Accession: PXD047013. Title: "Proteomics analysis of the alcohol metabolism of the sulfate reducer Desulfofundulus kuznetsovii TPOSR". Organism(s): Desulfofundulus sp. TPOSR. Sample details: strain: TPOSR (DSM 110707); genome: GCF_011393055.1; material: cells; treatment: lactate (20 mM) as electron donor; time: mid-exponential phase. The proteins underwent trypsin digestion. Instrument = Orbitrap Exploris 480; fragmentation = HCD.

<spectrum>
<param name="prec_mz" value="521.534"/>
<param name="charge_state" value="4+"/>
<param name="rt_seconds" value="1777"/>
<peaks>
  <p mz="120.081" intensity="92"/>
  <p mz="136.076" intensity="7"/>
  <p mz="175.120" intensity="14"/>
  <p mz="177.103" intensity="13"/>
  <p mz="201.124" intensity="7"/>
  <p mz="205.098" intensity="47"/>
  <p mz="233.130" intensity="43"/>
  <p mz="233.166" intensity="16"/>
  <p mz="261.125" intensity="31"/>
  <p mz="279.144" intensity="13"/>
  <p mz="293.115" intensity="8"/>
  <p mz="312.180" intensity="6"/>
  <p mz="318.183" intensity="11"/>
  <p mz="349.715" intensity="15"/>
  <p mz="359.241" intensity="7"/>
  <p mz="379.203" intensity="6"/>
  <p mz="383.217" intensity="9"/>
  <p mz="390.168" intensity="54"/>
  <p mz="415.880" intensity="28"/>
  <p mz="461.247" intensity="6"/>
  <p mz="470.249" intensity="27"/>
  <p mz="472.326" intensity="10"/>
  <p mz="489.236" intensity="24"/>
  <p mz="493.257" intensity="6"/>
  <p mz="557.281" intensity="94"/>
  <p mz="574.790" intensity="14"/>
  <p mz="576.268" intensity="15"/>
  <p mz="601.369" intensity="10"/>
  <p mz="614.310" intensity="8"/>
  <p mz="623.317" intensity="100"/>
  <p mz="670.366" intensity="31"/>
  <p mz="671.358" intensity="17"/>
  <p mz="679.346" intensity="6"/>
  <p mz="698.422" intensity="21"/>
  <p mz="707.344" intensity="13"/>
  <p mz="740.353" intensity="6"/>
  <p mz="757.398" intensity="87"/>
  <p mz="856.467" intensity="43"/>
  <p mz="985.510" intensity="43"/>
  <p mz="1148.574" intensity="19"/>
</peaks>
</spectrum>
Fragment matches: imm(F) (120.081), y1 (175.120), a2 (233.166), y6²⁺ (349.715), y3 (359.241), y4 (472.326), y5 (601.369), y6 (698.422)
Possible peptides:
#1 FLSQGVHMKEDIPEILAR | 90%
Molecular formula: C93H151N25O27S
Intensity explained: 18%
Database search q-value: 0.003
Order not fixed by the main ion series: F1-I12, L16-A17